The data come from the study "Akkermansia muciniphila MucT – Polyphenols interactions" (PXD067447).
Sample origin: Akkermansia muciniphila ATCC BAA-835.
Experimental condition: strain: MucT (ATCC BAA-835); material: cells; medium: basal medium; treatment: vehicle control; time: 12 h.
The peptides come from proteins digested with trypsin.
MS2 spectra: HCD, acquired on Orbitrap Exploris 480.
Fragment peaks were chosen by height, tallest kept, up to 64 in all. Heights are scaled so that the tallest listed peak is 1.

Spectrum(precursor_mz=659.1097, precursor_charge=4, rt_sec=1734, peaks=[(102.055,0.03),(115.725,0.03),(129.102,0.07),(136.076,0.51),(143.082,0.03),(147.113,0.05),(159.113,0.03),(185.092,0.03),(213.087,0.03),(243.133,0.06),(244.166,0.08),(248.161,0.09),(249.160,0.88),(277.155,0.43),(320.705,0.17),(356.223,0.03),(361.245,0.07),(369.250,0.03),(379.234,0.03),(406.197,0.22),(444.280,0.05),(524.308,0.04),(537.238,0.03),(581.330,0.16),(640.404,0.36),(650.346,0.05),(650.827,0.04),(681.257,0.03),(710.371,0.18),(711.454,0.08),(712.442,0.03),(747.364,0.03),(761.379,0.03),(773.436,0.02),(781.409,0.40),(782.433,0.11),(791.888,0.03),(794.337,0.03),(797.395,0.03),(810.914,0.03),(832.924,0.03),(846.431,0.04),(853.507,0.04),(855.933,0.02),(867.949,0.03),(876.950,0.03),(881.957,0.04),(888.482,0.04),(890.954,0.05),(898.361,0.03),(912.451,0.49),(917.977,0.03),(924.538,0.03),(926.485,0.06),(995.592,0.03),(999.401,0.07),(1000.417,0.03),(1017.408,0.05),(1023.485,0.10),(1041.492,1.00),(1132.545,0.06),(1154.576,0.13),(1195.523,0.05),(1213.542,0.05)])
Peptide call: ETSSSSHAETPVKVVVAAAAAPVSLPK (high)
Elemental formula: C115H193N31O39
Precursor mass error: +0.9 ppm
Bonds covered: 11 of 26
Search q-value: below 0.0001
From protein: PA14 domain-containing protein (Amuc_1246, B2URI6)
Position in protein: 79-105
Observed mass: 2632.410 Da
Order not fixed by the main ion series: E1-T10, P11-V12, K13-V16, P22-V23, S24-L25
Marked peaks: 640.40 -> y6+ | 320.71 -> y6++ | 244.17 -> y2+ | 711.45 -> y7+ | 129.10 -> y1-H2O+ | 999.40 -> b10-H2O+ | 926.49 -> b19++ | 147.11 -> y1+ | 1017.41 -> b10+ | 1195.52 -> b12-H2O+ | 890.95 -> b18++ | 1213.54 -> b12+ | 444.28 -> y4+ | 881.96 -> b18-H2O++ | 846.43 -> b17-H2O++ | 853.51 -> y9+ | 356.22 -> y7++ | 810.91 -> b16-H2O++ | 761.38 -> b15-H2O++ | 369.25 -> internal-VVVA | 898.36 -> b9-H2O+ | 917.98 -> b19-NH3++ | 924.54 -> y10+ | 102.06 -> a1+ | 213.09 -> b2-H2O+ | 995.59 -> y11+
Likely interfering peptide: YLEMAEGYITK/2 at m/z 659.32, with 248.16 -> y2+ | 277.16 -> b2+ | 361.25 -> y3+ | 406.20 -> b3+ | 524.31 -> y4+ | 537.24 -> b4+ | 581.33 -> y5+ | 710.37 -> y6+ | 781.41 -> y7+ | 794.34 -> b7+ | 912.45 -> y8+ | 1041.49 -> y9+ | 1154.58 -> y10+